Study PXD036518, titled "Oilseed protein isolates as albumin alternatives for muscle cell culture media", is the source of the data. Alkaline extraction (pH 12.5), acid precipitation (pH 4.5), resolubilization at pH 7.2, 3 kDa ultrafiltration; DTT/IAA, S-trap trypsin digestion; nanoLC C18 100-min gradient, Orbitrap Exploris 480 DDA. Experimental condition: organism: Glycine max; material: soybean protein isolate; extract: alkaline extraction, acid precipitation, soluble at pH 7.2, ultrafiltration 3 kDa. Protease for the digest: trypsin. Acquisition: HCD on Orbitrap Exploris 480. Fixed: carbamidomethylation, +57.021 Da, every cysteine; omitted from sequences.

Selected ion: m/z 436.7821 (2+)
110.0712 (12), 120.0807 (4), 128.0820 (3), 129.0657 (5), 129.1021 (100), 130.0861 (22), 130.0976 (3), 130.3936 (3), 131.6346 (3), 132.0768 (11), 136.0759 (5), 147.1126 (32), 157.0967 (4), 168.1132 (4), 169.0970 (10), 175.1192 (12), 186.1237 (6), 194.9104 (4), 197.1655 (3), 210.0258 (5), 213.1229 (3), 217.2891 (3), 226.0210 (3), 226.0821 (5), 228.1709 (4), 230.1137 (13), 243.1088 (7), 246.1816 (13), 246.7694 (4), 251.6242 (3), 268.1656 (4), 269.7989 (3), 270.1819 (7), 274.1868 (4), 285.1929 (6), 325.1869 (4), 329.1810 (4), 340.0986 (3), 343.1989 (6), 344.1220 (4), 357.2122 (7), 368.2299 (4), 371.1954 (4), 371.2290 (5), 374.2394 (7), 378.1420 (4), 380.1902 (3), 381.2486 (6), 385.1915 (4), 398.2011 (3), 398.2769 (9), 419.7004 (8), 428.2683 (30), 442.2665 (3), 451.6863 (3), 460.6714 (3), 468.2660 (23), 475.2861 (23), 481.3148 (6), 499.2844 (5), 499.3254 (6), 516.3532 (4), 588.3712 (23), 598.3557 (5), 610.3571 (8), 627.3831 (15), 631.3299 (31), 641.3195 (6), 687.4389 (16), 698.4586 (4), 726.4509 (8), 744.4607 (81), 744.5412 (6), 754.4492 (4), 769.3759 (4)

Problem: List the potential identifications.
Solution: KGVITQVK
Certainty: 0.99

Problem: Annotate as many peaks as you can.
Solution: 129.1021 y1-H2O | 130.0861 y1-NH3 | 147.1126 y1 | 157.0967 int. GV | 168.1132 b2-H2O | 169.0970 b2-NH3 | 186.1237 b2 | 228.1709 y2-H2O | 230.1137 int. TQ | 246.1816 y2 | 268.1656 b3-NH3 | 270.1819 int. GVI | 285.1929 b3 | 325.1869 int. ITQ-H2O | 329.1810 int. TQV | 343.1989 int. ITQ | 357.2122 y3-NH3 | 371.2290 int. GVIT | 374.2394 y3 | 381.2486 b4-NH3 | 398.2769 b4 | 428.2683 precursor-NH3++ | 442.2665 int. VITQ | 475.2861 y4 | 481.3148 b5-H2O | 499.3254 b5 | 588.3712 y5 | 610.3571 b6-NH3 | 627.3831 b6 | 687.4389 y6 | 698.4586 a7 | 726.4509 b7 | 744.4607 y7

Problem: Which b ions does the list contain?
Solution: b2, b3, b4, b5, b6 and b7.